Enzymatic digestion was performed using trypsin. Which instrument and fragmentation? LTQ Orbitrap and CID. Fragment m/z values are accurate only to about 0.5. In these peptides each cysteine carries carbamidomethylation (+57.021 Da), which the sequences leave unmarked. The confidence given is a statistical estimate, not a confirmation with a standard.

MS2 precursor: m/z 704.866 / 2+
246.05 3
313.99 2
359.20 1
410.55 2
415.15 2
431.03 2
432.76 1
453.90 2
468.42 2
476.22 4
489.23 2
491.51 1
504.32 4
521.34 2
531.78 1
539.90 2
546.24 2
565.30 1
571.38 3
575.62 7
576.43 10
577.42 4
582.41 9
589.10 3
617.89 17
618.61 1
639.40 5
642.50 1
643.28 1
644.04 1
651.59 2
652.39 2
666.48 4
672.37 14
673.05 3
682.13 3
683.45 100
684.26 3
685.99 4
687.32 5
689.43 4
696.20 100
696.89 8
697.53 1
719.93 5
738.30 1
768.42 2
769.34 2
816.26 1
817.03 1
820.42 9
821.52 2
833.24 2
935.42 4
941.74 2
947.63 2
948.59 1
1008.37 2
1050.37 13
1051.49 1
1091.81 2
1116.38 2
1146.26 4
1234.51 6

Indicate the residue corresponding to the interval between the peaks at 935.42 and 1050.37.
The spacing comes out at 114.95. That corresponds to aspartate (D), residue mass 115.03.

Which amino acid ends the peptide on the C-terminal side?
It is lysine (K).

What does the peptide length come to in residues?
Residues: 12.

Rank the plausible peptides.
1. (+43.01)-MALDDMISTLKK	0.85
2. something unlisted	0.15

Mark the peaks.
{"489.23": "y4", "576.43": "y5", "689.43": "y6", "820.42": "y7", "935.42": "y8", "468.42": "y8^2+", "1050.37": "y9", "582.41": "y10^2+", "617.89": "y11^2+", "246.05": "b2", "589.10": "b5", "833.24": "b7", "672.37": "y6-NH3", "1116.38": "b10-H2O", "696.20": "parent-H2O^2+", "577.42": "y5 iso1", "821.52": "y7 iso1", "1051.49": "y9 iso1"}

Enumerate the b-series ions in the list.
b2, b5 and b7.

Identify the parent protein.
T-complex protein 1 subunit gamma (Cct3, P80318), residues 128 to 139.

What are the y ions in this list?
y4, y5, y6, y7, y8, y9, y10 and y11.

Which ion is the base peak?
The m/z 696.20 peak is parent-H2O^2+, meaning the whole peptide after loss of water.